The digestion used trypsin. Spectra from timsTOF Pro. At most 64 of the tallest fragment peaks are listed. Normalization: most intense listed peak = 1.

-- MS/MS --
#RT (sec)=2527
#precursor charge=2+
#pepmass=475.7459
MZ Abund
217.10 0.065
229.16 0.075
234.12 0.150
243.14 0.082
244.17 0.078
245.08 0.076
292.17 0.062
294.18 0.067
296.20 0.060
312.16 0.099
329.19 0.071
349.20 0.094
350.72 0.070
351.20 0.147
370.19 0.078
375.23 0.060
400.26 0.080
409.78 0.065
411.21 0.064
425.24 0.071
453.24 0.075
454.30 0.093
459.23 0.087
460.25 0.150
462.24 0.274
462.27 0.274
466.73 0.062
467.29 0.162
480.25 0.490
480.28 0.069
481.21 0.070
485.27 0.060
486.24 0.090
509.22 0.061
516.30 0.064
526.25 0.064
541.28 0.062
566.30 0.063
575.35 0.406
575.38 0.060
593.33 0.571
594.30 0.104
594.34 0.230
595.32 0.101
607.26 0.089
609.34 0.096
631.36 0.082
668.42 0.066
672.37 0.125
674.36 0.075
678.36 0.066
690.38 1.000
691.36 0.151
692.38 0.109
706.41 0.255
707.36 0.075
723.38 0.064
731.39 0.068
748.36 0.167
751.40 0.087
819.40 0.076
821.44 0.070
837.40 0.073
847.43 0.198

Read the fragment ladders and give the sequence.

The precursor appears at m/z 475.7459 with charge 2+; its neutral mass is 949.477 Da.

y ladder as read from the C-terminus, with water plus a proton (19.018) as the base:
y2 294.18: +275.16 = a gap consistent with F + K
y3 351.20: +57.02 = G
y4 480.25: +129.05 = E
y5 593.33: +113.08 = L/I
y6 706.41: +113.08 = L/I
y7 821.44: +115.03 = D
Step from the last y ion to MH+: 129.04 = E

These singly charged ions give only part of the sequence: EDLLEG{275.16}. Each L may be isoleucine.

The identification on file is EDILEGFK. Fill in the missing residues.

The gap of 275.16 is FK, calculated 275.163.
Its calculated mass is 949.476 Da, and the precursor gives 949.477.

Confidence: confident
Peak assignments: b2 = 245.08; y2 = 294.18; y3 = 351.20; b4-H2O = 453.24; y4-H2O = 462.24; y4 = 480.25; y5 = 593.33; y6 = 706.41; y7 = 821.44